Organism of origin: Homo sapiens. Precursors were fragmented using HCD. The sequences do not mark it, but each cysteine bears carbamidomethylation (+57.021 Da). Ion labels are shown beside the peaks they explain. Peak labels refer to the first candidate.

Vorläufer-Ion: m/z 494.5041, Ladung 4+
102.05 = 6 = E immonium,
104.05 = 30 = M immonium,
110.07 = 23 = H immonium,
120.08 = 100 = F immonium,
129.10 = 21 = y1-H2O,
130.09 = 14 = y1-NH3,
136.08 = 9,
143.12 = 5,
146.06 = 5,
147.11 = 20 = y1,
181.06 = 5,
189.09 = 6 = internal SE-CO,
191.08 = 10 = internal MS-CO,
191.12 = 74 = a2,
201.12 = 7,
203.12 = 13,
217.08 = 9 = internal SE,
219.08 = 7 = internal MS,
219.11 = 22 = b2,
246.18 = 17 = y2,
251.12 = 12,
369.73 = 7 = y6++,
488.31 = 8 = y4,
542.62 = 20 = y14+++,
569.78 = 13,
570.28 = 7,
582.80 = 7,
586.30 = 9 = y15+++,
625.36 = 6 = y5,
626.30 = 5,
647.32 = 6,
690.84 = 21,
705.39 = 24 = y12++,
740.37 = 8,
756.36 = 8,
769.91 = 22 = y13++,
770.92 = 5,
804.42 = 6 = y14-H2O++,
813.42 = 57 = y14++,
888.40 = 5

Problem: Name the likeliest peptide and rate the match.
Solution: AFMSEAERVSELHLEVK
Confidence: very strong, 99%